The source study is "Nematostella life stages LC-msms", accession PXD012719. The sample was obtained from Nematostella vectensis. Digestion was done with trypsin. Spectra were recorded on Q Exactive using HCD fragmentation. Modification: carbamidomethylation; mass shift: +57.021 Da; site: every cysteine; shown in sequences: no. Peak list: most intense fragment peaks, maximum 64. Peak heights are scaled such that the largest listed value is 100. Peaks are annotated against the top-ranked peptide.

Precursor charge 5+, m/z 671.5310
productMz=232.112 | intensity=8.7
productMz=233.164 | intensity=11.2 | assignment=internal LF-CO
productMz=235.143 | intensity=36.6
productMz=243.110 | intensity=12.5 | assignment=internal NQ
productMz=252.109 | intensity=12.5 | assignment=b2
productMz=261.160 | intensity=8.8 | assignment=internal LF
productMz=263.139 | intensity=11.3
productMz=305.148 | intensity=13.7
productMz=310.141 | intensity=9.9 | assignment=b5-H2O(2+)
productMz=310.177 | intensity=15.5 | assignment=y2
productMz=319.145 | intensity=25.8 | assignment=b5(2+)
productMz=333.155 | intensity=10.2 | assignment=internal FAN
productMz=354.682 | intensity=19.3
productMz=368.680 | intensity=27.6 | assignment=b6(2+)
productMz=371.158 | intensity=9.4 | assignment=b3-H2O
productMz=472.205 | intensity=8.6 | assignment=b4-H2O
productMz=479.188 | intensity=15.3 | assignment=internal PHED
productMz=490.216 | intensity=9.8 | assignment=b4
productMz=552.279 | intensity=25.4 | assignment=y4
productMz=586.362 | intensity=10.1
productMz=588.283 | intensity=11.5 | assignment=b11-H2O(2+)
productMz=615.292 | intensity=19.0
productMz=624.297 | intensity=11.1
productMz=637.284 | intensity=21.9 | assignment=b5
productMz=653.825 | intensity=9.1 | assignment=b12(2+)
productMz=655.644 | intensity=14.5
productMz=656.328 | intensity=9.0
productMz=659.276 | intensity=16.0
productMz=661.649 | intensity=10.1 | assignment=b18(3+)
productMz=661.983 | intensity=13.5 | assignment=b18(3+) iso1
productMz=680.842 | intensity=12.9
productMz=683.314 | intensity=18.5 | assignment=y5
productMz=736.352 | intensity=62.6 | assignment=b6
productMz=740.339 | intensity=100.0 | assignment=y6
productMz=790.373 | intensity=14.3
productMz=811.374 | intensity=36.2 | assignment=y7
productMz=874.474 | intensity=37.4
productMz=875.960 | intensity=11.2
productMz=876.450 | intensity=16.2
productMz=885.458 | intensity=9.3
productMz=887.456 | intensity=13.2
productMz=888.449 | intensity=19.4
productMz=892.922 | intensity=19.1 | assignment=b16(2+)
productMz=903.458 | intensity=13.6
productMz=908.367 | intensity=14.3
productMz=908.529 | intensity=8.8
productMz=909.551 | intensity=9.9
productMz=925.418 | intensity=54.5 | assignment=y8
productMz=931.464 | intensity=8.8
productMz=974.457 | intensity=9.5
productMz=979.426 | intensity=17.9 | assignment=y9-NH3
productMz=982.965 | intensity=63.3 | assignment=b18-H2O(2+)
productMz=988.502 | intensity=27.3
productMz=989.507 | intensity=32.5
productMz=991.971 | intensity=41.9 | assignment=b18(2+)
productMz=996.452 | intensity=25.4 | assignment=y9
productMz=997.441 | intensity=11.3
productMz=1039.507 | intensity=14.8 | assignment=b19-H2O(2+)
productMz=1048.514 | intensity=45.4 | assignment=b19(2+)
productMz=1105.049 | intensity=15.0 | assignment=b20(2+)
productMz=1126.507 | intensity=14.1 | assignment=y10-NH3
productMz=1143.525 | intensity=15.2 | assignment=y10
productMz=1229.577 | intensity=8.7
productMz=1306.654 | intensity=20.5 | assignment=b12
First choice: HNHTFVPSSSVIPHEDPTLLFANAGMNQYK via the M+2 peak, 0.99
Modified residues: none; Calculated monoisotopic mass: 3350.6142 Da; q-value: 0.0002; Protein's organism: Nematostella vectensis; Order not fixed by the main ion series: H1-N2, H3-T4, P7-I12, P13-D16, P17-T18, N27-Q28, Y29-K30